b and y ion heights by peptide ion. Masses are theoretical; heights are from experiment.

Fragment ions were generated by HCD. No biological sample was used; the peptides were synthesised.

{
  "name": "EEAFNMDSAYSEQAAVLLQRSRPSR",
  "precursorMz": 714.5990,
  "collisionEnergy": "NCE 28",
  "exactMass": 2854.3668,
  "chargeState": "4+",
  "mzs": [712.038, 793.733, 755.718, 673.696, 849.474, 931.006, 866.435, 259.092, 842.755, 1067.554, 644.685, 621.006, 330.130, 1010.040, 741.437, 966.524, 566.652, 805.958, 677.407, 1133.074, 175.119, 641.889, 359.204, 477.198, 500.294, 556.836, 606.370, 1190.095],
  "intensities": [1000, 975, 837, 712, 450, 425, 387, 375, 363, 325, 262, 238, 225, 225, 150, 150, 137, 125, 100, 88, 50, 38, 25, 25, 25, 25, 25, 25],
  "ann": ["y19+++", "y21+++", "y20+++", "y18+++", "y15++", "y16++", "y23+++", "b2", "y22+++", "y19++", "y17+++", "y16+++", "b3", "y18++", "y13++", "y17++", "y15+++", "y14++", "y12++", "y20++", "y1", "y11++", "y3", "b4", "y8++", "y9++", "y10++", "y21++"]
}

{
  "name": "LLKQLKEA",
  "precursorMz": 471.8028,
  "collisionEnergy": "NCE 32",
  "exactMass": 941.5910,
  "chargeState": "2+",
  "mzs": [716.430, 358.719, 415.261, 483.329, 588.335, 347.193, 829.514, 227.175, 427.279, 460.277, 596.413, 219.098, 724.508, 362.758, 355.270],
  "intensities": [1000, 490, 320, 300, 300, 290, 290, 250, 240, 200, 150, 90, 60, 50, 40],
  "ann": ["y6", "y6++", "y7++", "b4", "y5", "y3", "y7", "b2", "b7++", "y4", "b5", "y2", "b6", "b6++", "b3"]
}

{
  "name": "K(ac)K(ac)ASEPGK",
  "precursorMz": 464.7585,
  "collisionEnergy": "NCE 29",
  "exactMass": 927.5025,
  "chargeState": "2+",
  "mzs": [301.187, 588.299, 341.218, 147.113, 412.255, 758.404, 628.330, 204.134, 517.262, 499.287, 430.230, 782.404, 379.706],
  "intensities": [1000, 680, 310, 200, 200, 200, 170, 130, 130, 70, 20, 20, 10],
  "ann": ["y3", "y6", "b2", "y1", "b3", "y7", "b5", "y2", "y5", "b4", "y4", "b7", "y7++"]
}

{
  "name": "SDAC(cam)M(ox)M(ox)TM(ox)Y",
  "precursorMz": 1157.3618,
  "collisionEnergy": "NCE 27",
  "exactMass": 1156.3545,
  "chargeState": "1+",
  "mzs": [728.205, 577.200, 829.253, 724.235, 581.169, 884.266, 976.288, 430.164, 955.303, 329.117, 434.134],
  "intensities": [1000, 810, 720, 710, 700, 590, 480, 280, 270, 260, 170],
  "ann": ["b6", "y4", "b7", "y5", "b5", "y6", "b8", "y3", "y7", "y2", "b4"]
}